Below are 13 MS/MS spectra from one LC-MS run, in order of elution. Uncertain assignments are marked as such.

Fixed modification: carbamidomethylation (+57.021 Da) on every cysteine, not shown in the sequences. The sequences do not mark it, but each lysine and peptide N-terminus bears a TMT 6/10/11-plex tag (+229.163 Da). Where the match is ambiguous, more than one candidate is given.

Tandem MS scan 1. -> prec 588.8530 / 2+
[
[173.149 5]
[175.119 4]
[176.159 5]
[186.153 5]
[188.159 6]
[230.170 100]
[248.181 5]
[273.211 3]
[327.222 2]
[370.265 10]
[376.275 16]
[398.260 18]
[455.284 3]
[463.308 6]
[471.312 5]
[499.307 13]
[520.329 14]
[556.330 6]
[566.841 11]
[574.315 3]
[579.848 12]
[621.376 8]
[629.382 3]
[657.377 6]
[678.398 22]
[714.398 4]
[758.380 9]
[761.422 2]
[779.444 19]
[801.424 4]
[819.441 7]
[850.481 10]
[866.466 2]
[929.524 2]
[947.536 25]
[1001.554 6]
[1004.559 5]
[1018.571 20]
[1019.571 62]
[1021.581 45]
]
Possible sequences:
  PATGTGSK | 0.99
Peak labels:
whole tag: 230.170
y5: 678.398
y6: 779.444
b2: 398.260
y1: 376.275
y3: 520.329
b3: 499.307
prec-H2O(2+): 579.848
a2: 370.265
y7: 850.481
y4: 621.376
b4: 556.330
y2: 463.308
b5: 657.377
a3: 471.312
b6: 714.398
b7: 801.424
a5: 629.382
b1: 327.222

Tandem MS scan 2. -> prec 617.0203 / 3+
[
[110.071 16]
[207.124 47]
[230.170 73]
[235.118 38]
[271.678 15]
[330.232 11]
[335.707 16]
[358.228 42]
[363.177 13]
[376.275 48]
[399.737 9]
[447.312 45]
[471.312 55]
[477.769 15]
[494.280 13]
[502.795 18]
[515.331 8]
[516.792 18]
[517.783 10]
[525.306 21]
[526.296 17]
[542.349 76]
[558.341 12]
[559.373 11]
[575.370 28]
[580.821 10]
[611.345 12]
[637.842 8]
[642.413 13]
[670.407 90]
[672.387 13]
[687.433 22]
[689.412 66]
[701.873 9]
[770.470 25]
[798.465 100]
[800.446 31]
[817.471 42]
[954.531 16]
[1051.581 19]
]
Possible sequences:
  QLAQQPHQNQAK | 0.99
Peak labels:
b5: 798.465
b4: 670.407
b3: 542.349
whole tag: 230.170
y4: 689.412
b2: 471.312
y1: 376.275
int. PH-CO: 207.124
y2: 447.312
y5: 817.471
b1: 358.228
int. PH: 235.118
y5-NH3: 800.446
y3: 575.370
a5: 770.470
y7: 1051.581
b7(2+): 516.792
y7(2+): 526.296
y6: 954.531
imm H: 110.071
y6(2+): 477.769
int. QPH: 363.177
a4: 642.413
y4-NH3: 672.387
prec-NH3(3+): 611.345
y3-NH3: 558.341
a1: 330.232
y7-NH3(2+): 517.783
b8(2+): 580.821
b10(2+): 701.873
b9(2+): 637.842

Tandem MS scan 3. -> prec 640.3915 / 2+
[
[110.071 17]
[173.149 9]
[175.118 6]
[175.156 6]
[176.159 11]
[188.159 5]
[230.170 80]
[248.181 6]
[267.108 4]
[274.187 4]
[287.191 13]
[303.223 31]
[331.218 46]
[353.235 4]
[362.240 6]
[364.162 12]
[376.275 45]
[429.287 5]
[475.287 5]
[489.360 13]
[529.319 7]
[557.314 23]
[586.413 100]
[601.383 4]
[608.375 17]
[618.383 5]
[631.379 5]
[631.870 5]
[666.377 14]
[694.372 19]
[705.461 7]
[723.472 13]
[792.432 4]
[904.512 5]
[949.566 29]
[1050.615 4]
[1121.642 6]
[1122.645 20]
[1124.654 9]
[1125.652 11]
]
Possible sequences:
  TPEHPLK | 0.98
Peak labels:
y3: 586.413
whole tag: 230.170
b1: 331.218
y1: 376.275
a1: 303.223
y6: 949.566
b3: 557.314
b4: 694.372
imm H: 110.071
a4: 666.377
y4: 723.472
y2: 489.360
int. PEH: 364.162
a3: 529.319
y4-H2O: 705.461
y4(2+): 362.240
y6(2+): 475.287
b6: 904.512
int. EH: 267.108

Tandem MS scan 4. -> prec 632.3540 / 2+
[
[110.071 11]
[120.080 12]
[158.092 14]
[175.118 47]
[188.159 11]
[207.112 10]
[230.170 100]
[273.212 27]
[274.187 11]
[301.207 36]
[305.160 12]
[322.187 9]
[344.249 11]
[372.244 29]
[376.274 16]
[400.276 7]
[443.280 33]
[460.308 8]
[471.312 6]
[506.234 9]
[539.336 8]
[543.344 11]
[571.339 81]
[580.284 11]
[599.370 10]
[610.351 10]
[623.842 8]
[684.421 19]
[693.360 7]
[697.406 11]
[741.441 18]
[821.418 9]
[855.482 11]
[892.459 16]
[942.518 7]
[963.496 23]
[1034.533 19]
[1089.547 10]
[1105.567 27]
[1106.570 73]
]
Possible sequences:
  AAAQIGNSFR | 0.99
Peak labels:
whole tag: 230.170
b4: 571.339
y1: 175.118
b1: 301.207
b3: 443.280
b2: 372.244
a1: 273.212
y9: 963.496
b5: 684.421
b6: 741.441
y8: 892.459
y1-NH3: 158.092
y2-NH3: 305.160
imm F: 120.080
b7: 855.482
a4: 543.344
a2: 344.249
y5: 580.284
y2: 322.187
y7: 821.418
y4-NH3: 506.234
prec-NH3(2+): 623.842
b8: 942.518
y6: 693.360

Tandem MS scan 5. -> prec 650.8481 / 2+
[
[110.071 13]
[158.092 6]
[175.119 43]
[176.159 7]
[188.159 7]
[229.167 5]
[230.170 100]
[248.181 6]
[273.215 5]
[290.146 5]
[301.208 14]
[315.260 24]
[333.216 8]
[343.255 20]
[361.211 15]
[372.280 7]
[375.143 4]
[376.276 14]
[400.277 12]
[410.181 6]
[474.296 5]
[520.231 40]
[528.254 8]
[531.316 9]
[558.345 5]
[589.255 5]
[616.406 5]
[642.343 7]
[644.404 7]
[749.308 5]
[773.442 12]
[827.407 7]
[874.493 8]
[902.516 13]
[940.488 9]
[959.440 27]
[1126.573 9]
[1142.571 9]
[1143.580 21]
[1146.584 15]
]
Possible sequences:
  MLGLETHDR | 0.99
Peak labels:
whole tag: 230.170
y1: 175.119
b1: 361.211
imm H: 110.071
b5: 773.442
b8: 1126.573
b3: 531.316
y8: 940.488
b6: 874.493
y4: 528.254
a1: 333.216
b4: 644.404
y7: 827.407
prec-NH3(2+): 642.343
y3-NH3: 410.181
y1-NH3: 158.092
a4: 616.406
y2: 290.146
b2: 474.296

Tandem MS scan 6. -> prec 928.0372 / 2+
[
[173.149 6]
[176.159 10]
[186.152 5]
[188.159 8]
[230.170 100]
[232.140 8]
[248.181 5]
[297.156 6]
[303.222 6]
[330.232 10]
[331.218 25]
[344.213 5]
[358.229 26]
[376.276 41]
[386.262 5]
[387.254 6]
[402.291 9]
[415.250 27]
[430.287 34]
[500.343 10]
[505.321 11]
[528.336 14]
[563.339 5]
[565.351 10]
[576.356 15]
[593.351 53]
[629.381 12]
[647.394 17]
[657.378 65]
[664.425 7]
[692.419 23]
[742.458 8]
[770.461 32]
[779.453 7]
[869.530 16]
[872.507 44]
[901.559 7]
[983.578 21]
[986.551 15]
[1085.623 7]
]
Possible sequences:
  QGLEIVNPQAAEK | 0.99
Peak labels:
whole tag: 230.170
b4: 657.378
y6: 872.507
y1: 376.276
b5: 770.461
b2: 415.250
b1: 358.229
b7: 983.578
y4: 647.394
b6: 869.530
y3: 576.356
y7: 986.551
b3: 528.336
y4-H2O: 629.381
y2: 505.321
a3: 500.343
a1: 330.232
y8: 1085.623
int. PQA: 297.156
a2: 387.254

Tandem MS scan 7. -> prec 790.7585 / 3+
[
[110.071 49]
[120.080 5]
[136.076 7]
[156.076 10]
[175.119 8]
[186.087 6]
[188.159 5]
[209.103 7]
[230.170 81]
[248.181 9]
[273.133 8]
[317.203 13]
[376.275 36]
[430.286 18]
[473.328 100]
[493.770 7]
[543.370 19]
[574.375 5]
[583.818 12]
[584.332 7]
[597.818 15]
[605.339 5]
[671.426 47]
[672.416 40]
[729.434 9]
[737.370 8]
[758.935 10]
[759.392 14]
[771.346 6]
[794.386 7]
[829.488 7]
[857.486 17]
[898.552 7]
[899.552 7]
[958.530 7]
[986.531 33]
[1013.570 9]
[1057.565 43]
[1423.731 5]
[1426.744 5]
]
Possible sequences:
  SLLEGQEAHYN(deam)NLPTPK | 0.80
  SLLEGQEAHYNN(deam)LPTPK | 0.15
Too few site-determining ions to place the modification firmly.
Peak labels (best match):
y2: 473.328
whole tag: 230.170
imm H: 110.071
y4: 671.426
b8: 1057.565
b4: 672.416
y1: 376.275
b7: 986.531
b3: 543.370
b2: 430.286
b6: 857.486
b9(2+): 597.818
b1: 317.203
y7: 1013.570
b5: 729.434
imm Y: 136.076
int. AH: 209.103
y6 iso1: 899.552
y6: 898.552
int. GQ: 186.087
y3: 574.375

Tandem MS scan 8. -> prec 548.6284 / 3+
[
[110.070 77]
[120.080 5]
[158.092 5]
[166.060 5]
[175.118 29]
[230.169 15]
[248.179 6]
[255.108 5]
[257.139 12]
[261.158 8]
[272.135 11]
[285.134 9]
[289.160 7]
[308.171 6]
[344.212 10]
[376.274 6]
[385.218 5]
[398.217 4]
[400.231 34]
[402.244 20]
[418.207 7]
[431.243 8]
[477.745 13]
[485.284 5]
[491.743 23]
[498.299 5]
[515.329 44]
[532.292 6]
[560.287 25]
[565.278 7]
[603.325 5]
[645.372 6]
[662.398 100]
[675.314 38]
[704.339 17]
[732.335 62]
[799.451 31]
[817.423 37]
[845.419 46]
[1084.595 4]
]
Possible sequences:
  NSEN(deam)GIHFLLNR | 0.99
Peak labels:
y5: 662.398
imm H: 110.070
b5: 732.335
b6: 845.419
y4: 515.329
b4: 675.314
a6: 817.423
y6(2+): 400.231
y6: 799.451
y1: 175.118
b3: 560.287
b7(2+): 491.743
y3: 402.244
a5: 704.339
whole tag: 230.169
int. HF-CO: 257.139
y2-NH3: 272.135
b1: 344.212
int. HF: 285.134
b2: 431.243
int. FL: 261.158
y2: 289.160
b8(2+): 565.278
a3: 532.292
y5-NH3: 645.372
int. GIH: 308.171
y8(2+): 485.284
y3-NH3: 385.218
y4-NH3: 498.299
y1-NH3: 158.092
imm F: 120.080
int. IHF: 398.217
y9: 1084.595

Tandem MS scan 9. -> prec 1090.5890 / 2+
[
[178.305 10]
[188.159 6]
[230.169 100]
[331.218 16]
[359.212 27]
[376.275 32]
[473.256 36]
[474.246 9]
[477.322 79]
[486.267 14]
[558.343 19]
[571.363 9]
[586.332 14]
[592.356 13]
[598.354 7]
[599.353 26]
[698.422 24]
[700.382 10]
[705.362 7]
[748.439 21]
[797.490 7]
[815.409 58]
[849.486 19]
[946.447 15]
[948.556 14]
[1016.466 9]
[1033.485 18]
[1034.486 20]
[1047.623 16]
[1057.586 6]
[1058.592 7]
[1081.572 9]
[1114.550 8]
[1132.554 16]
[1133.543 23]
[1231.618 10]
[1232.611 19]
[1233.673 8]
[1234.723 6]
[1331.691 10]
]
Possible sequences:
  ENLNDMSVVVTGVDTK isolated at M+1 | 0.99
Peak labels:
whole tag: 230.169
y2: 477.322
b5: 815.409
b2: 473.256
y1: 376.275
b1: 359.212
y5: 748.439
b7 iso1: 1034.486
b9 iso1: 1232.611
y6: 849.486
a3: 558.343
b7: 1033.485
b8: 1132.554
a1: 331.218
y8: 1047.623
b6: 946.447
y7: 948.556
b4: 700.382
b9: 1231.618
prec-NH3(2+): 1081.572

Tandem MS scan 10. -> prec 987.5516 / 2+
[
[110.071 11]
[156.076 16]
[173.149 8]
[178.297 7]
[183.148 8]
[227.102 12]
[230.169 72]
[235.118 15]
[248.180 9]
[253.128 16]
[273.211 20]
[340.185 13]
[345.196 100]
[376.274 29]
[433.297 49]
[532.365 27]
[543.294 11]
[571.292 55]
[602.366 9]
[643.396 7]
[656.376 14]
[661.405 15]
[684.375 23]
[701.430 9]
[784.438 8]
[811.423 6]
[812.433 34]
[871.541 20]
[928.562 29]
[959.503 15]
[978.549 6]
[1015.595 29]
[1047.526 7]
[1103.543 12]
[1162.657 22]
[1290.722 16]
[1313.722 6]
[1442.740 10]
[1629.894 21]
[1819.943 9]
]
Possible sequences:
  DPEIQFSGPLEVGK | 0.99
Peak labels:
b1: 345.196
whole tag: 230.169
b3: 571.292
y2: 433.297
b5: 812.433
y7: 928.562
y8: 1015.595
y1: 376.274
y3: 532.365
b4: 684.375
y9: 1162.657
y13: 1629.894
y6: 871.541
y10: 1290.722
b6: 959.503
y4: 661.405
a4: 656.376
int. PEI: 340.185
int. PE: 227.102
b8: 1103.543
a3: 543.294
b11: 1442.740
a5: 784.438
y4-H2O: 643.396
prec-H2O(2+): 978.549

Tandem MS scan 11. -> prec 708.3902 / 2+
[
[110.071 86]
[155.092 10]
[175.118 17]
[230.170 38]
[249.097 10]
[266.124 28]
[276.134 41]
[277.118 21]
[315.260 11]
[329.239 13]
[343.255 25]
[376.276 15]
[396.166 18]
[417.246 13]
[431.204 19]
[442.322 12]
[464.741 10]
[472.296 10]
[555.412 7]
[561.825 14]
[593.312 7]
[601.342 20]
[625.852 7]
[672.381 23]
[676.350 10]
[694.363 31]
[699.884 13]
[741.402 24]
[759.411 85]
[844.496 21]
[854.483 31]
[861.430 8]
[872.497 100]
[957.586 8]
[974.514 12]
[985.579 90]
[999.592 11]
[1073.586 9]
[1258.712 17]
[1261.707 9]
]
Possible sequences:
  LEEASLLHQF | 0.99
Peak labels:
b6: 872.497
b7: 985.579
imm H: 110.071
b5: 759.411
y2-H2O: 276.134
whole tag: 230.170
b6-H2O: 854.483
int. HQ: 266.124
b1: 343.255
b5-H2O: 741.402
b4: 672.381
y2-NH3: 277.118
a6: 844.496
b3: 601.342
y3: 431.204
b8(2+): 561.825
prec-NH3(2+): 699.884
a1: 315.260
b2: 472.296
a7: 957.586
b9(2+): 625.852

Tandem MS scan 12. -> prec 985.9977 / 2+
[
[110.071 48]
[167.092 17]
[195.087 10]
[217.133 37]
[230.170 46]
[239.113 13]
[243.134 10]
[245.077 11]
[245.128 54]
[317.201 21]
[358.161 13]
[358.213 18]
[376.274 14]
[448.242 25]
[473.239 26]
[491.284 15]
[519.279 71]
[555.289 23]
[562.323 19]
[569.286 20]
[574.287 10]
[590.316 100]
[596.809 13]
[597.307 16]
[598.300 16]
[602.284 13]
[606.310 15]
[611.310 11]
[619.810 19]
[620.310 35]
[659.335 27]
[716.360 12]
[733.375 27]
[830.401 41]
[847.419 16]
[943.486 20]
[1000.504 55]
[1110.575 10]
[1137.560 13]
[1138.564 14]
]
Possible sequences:
  SMAAS(-h2o)GNLGHTPFLDEL | 0.90
Peak labels:
b4: 590.316
b3: 519.279
b9: 1000.504
int. PF: 245.128
imm H: 110.071
whole tag: 230.170
b7: 830.401
int. PF-CO: 217.133
y6: 733.375
b5: 659.335
int. PFLD: 473.239
b2: 448.242
b1: 317.201
b8: 943.486
b10(2+): 569.286
b11(2+): 619.810
a4: 562.323
int. PFL: 358.213
int. GH-CO: 167.092
b15-NH3(2+): 847.419
a3: 491.284
b10 iso1: 1138.564
b10: 1137.560
int. HT: 239.113
int. PFLDE: 602.284
y3-H2O: 358.161
b6: 716.360
int. DE: 245.077
int. GH: 195.087
y2-H2O: 243.134

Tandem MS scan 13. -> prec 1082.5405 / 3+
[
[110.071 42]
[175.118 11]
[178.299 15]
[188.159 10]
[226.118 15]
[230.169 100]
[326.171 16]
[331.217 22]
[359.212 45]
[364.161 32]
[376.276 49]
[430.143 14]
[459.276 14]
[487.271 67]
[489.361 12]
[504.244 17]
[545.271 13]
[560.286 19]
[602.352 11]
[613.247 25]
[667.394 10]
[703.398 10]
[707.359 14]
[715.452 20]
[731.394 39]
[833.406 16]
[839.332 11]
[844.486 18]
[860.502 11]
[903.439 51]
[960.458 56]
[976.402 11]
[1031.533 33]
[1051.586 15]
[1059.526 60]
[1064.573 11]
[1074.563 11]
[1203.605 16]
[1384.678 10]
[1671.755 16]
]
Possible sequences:
  MAGIEITEEMTMEQLEAM(ox)TGGEQLK isolated at M+1 | 0.50
  MAGIEITEEM(ox)TMEQLEAMTGGEQLK isolated at M+1 | 0.20
  MAGIEITEEMTM(ox)EQLEAMTGGEQLK isolated at M+1 | 0.20
Too few site-determining ions to place the modification firmly.
Peak labels (best match):
whole tag: 230.169
y1: 376.276
b5: 731.394
b6: 844.486
b9: 1203.605
y2: 489.361
b4: 602.352
y6: 860.502
b8: 1074.563
a5: 703.398

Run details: The study covers Homo sapiens and Mus musculus. Sample details: method: TMT isobaric labelling, high pH reversed-phase fractionation, nanoLC-MS/MS DDA; fraction: fraction 11. The protease here was trypsin. Fragmentation by HCD.